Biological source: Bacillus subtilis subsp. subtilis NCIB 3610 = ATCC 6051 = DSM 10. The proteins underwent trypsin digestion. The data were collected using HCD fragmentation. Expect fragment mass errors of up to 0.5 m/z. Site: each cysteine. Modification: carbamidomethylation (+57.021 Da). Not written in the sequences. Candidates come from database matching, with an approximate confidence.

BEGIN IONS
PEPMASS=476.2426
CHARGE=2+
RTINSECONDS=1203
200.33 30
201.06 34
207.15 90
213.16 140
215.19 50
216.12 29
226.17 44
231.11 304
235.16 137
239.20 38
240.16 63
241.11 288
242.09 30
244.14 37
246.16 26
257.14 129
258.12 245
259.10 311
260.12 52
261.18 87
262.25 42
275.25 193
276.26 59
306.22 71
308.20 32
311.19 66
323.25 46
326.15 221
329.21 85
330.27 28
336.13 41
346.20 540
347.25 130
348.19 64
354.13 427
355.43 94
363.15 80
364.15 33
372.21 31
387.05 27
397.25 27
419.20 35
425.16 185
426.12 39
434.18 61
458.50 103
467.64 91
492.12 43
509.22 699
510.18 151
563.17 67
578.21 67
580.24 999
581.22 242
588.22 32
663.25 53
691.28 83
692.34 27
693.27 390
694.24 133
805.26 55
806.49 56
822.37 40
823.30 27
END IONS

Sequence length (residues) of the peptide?
Its length is 8 residues.

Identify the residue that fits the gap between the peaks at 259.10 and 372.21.
The separation is 113.11, consistent with leucine or isoleucine (L/I) at residue mass 113.08.

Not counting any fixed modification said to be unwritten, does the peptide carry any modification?
No, nothing to report.

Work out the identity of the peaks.
275.25 y2, 346.20 y3, 509.22 y4, 580.24 y5, 693.27 y6, 822.37 y7, 259.10 b2, 372.21 b3, 805.26 b7, 257.14 y2-H2O, 258.12 y2-NH3, 329.21 y3-NH3, 241.11 b2-H2O, 354.13 b3-H2O, 425.16 b4-H2O, 588.22 b5-H2O, 231.11 a2, 578.21 a5, 426.12 b4-H2O isotope, 510.18 y4 isotope, 581.22 y5 isotope, 694.24 y6 isotope, 823.30 y7 isotope

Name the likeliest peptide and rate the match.
EEIAYAQK
Posterior probability: 99%

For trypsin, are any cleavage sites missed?
Missed cleavages: none.